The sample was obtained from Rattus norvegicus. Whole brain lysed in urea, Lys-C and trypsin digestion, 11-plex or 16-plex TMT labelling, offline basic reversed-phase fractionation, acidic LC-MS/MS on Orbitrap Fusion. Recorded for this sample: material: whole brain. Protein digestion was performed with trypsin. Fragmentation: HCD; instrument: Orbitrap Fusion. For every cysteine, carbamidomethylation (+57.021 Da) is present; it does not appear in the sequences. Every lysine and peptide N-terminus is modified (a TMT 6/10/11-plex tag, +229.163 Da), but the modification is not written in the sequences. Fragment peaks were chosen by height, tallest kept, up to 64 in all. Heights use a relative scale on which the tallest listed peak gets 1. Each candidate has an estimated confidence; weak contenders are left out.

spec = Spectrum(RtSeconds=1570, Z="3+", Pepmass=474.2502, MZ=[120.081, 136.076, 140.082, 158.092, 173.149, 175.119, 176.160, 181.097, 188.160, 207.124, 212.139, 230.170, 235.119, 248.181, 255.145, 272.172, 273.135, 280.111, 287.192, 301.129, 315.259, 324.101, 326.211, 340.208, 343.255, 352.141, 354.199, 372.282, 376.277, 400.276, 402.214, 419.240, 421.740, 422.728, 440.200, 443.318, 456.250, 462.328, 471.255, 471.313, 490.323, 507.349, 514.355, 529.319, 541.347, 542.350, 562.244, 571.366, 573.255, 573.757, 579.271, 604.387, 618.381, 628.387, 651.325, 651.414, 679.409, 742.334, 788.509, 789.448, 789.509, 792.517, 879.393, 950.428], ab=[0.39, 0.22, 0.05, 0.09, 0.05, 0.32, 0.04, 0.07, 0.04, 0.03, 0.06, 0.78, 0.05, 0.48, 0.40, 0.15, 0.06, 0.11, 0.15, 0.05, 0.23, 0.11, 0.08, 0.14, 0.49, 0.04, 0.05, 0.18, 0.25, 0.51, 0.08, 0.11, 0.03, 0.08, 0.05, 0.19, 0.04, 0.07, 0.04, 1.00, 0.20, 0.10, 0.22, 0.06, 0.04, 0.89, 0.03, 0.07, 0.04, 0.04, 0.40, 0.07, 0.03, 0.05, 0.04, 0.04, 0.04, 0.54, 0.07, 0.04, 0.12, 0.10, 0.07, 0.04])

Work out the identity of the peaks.
y_1 +R 175.119, y_2 +P 272.172, y_3 +F 419.240, y_4 +C 579.271, y_5 +Y 742.334, y_6 +H 879.393, y_6²⁺ 440.200, y_7 +A 950.428, b_1 +G 287.192, b_2 +L 400.276, b_3 +A 471.313, b_4 +A 542.350, b_5 +H 679.409, b_5²⁺ 340.208, b_6²⁺ +Y 421.740, y_1-NH3 158.092, y_2-NH3 255.145, y_3-NH3 402.214, y_4-NH3 562.244, a_2 372.282, a_3 443.318, a_4 514.355, a_5 651.414, int. HY-CO 273.135, int. HY 301.129, int. YC 324.101, imm(F) 120.081, imm(Y) 136.076, cleaved tag 230.170

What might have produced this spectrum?
GLAAHYCFPR
Probability correct: 0.99

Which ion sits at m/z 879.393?
The ion y_6 accounts for m/z 879.393: the last 6 residues (HYCFPR), charge 1+.